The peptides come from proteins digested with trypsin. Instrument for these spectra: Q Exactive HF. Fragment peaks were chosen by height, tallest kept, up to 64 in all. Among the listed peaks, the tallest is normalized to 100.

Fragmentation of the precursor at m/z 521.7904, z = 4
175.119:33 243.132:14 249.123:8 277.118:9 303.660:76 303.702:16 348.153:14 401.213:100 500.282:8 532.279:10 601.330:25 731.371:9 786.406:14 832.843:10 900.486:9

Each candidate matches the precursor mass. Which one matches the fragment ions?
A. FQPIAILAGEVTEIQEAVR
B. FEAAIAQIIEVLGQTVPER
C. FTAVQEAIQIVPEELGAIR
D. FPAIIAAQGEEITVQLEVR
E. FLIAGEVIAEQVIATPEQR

Candidate B.

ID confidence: high
What each peak is: 175.119 -> y1, 401.213 -> y3, 500.282 -> y4, 601.330 -> y5, 786.406 -> y7, 277.118 -> b2, 348.153 -> b3, 532.279 -> b5, 731.371 -> b7, 249.123 -> a2, 243.132 -> internal IE